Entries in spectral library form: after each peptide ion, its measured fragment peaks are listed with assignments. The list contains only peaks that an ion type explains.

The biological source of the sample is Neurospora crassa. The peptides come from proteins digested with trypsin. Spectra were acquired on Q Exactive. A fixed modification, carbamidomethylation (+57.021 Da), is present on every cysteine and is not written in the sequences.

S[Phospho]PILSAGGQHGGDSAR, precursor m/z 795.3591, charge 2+
110.072  0.205 (imm. H)
112.088  0.062 (imm. R-NH3)
167.082  0.278 (b2-H3PO4)
175.119  0.405 (y1)
280.166  1.000 (b3-H3PO4)
333.190  0.295 (y3)
378.142  0.379 (b3)
393.251  0.117 (b4-H3PO4)
562.266  0.196 (y6)
606.791  0.118 (y13^2)
699.321  0.150 (y7)
746.371  0.270 (p-H3PO4^2)
941.418  0.272 (y10)
1012.457  0.146 (y11)
1099.490  0.441 (y12)
1212.578  0.341 (y13)
Estimated confidence: 0.99

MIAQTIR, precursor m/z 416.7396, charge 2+
101.071  0.052 (imm. Q)
104.053  0.352 (imm. M)
112.087  0.088 (imm. R-NH3)
157.108  0.043 (y1-H2O)
158.092  0.163 (y1-NH3)
175.119  0.645 (y1)
217.137  1.000 (a2)
245.132  0.089 (b2)
271.177  0.064 (y2-NH3)
283.141  0.058 (int(AQT-H2O))
288.203  0.100 (y2)
301.151  0.099 (int(AQT))
371.237  0.043 (y3-H2O)
372.225  0.060 (y3-NH3)
389.250  0.116 (y3)
500.286  0.052 (y4-NH3)
517.310  0.146 (y4)
588.347  0.891 (y5)
701.432  0.167 (y6)
Estimated confidence: 0.99

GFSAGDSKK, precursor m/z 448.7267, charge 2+
120.081  0.817 (imm. F)
129.103  0.727 (y1-H2O)
130.087  0.145 (y1-NH3)
147.113  0.166 (y1)
177.102  1.000 (a2)
205.098  0.200 (b2)
274.119  0.089 (b3-H2O)
275.209  0.067 (y2)
292.131  0.068 (b3)
331.125  0.061 (int(SAGD))
362.240  0.139 (y3)
534.291  0.145 (y5)
605.327  0.117 (y6)
692.359  0.281 (y7)
Estimated confidence: 0.99